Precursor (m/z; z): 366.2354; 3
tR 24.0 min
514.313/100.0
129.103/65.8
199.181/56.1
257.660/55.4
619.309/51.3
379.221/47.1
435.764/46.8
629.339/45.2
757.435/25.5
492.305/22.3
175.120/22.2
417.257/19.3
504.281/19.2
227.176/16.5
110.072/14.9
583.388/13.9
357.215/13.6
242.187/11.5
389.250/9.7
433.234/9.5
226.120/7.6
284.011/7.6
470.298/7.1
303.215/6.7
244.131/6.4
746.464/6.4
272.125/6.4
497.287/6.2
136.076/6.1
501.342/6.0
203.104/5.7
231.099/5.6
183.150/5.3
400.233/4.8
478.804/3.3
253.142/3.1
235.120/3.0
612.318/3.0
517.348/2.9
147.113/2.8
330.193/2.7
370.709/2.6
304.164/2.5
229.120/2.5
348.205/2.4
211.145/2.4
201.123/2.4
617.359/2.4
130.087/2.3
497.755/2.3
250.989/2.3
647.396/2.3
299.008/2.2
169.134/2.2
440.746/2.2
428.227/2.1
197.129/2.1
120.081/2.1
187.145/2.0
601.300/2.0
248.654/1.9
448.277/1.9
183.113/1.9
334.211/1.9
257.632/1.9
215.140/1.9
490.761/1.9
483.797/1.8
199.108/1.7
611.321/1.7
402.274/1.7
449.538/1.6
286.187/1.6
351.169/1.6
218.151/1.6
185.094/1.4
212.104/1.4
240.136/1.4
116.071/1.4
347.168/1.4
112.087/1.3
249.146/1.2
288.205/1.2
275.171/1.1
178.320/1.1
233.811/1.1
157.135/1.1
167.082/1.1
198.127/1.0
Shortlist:
- LLIKDPNKR (confident)
Mods: none
Formula: C49H89N15O13
Calculated monoisotopic mass: 1095.6764 Da
Precursor error: +7.2 ppm
Bonds covered: 8 of 8
Protein match: RAC-gamma serine/threonine-protein kinase (AKT3, Q9Y243)
Peak labels: 112.09: immonium R-17; 175.12: y1; 199.18: a2; 212.10: int PN; 227.18: b2; 242.19: int IK; 244.13: int KD; 249.15: y4-17^2; 257.66: y4^2; 286.19: y2-17; 303.22: y2; 357.22: int IKD; 370.71: y6-17^2; 379.22: y6^2; 400.23: y3-17; 417.26: y3; 435.76: y7^2; 470.30: int LIKD; 483.80: y8-17^2; 492.31: y8^2; 497.29: y4-17; 514.31: y4; 583.39: b5; 612.32: y5-17; 629.34: y5; 757.44: y6

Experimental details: The specimen is from Homo sapiens. Peptide fragmentation: HCD.